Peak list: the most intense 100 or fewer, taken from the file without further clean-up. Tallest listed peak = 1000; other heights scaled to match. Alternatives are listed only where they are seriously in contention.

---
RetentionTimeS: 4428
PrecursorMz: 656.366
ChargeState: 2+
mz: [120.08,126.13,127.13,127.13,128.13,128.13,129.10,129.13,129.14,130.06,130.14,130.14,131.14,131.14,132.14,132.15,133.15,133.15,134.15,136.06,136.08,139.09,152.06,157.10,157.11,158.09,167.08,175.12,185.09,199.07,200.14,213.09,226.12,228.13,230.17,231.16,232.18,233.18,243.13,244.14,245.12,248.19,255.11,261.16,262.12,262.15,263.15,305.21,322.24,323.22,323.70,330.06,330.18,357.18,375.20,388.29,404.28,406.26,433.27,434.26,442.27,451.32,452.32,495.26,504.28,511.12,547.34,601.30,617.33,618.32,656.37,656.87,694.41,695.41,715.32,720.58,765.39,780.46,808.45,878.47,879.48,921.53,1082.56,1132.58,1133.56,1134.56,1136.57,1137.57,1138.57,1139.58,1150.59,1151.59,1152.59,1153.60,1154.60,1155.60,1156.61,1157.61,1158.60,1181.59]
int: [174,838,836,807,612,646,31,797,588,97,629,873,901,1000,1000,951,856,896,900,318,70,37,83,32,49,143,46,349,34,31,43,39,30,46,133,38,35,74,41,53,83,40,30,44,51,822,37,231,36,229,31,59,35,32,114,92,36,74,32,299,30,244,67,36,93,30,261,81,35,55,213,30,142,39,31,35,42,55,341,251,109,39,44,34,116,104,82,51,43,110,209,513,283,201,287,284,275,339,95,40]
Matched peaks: 120.08 -> Imm-F | 126.13 -> reporter | 127.13 -> reporter | 127.13 -> reporter | 128.13 -> reporter | 128.13 -> reporter | 129.13 -> reporter | 129.14 -> reporter | 130.14 -> reporter | 130.14 -> reporter | 131.14 -> reporter | 131.14 -> reporter | 132.14 -> reporter | 132.15 -> reporter | 133.15 -> reporter | 133.15 -> reporter | 134.15 -> reporter | 157.11 -> y1-H2O | 158.09 -> y1-NH3 | 175.12 -> y1 | 244.14 -> y2-H2O | 245.12 -> y2-NH3 | 262.15 -> y2 | 263.15 -> y2 iso1 | 305.21 -> intact tag | 357.18 -> internal NLE | 375.20 -> internal LFN | 406.26 -> a1 | 434.26 -> b1 | 504.28 -> y4 | 547.34 -> b2 | 601.30 -> y5-NH3 | 618.32 -> y5 | 656.37 -> prec++ | 656.87 -> prec++ iso1 | 694.41 -> b3 | 695.41 -> b3 iso1 | 765.39 -> y6 | 780.46 -> a4 | 808.45 -> b4 | 878.47 -> y7 | 879.48 -> y7 iso1 | 921.53 -> b5
Proposed sequence: (tmtpro)-ELFNLESR
ID confidence: 99%
Modifications: a TMTpro tag on the N-terminus
Chemical formula: C52[13C]7H95N13[15N]2O18
Calculated monoisotopic mass: 1310.7155 Da
Intensity explained: 76%
Cleavages seen: 7 of 7
From protein: Protein Mis18-alpha (Mis18a, Q9CZJ6)
Measured neutral mass: 1310.717 Da

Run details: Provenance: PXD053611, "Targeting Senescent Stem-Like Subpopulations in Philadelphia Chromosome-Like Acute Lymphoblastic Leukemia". The sample is from Mus musculus. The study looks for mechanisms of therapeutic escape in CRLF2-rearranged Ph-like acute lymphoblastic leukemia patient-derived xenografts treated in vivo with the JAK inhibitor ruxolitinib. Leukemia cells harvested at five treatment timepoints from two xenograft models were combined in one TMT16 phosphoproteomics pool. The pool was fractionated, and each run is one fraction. Sample conditions: run type: fraction series; material: leukemia cells from xenograft; health: CRLF2-rearranged Ph-like B-cell acute lymphoblastic leukemia; treatment: ruxolitinib in vivo; extract: TiO2 phosphopeptide enrichment; mixed channels: ruxolitinib 0, 3, 7, 28, 56 days in two xenograft models; fraction: 12. The sample was digested using trypsin. Recorded with HCD fragmentation (instrument: Q Exactive HF).